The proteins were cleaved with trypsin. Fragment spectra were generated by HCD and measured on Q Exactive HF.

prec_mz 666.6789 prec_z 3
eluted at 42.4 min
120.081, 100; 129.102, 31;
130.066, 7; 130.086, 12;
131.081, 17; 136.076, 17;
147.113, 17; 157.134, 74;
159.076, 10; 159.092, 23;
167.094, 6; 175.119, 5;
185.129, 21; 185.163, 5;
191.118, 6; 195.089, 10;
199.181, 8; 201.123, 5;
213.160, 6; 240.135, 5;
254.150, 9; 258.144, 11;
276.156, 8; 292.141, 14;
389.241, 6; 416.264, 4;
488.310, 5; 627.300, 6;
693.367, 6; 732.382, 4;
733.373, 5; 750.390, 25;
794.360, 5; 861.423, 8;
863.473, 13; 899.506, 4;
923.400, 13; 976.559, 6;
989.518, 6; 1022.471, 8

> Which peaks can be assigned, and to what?
750.390 y_7, 159.092 Imm-W, 136.076 Imm-Y, 863.473 y_8, 923.400 b_7, 1022.471 b_8, 976.559 y_9, 693.367 y_6, 175.119 y_1, 794.360 b_6, 416.264 y_4

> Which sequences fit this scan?
NLHDWQEVLLGNYIAGR
Chance of being right: 99%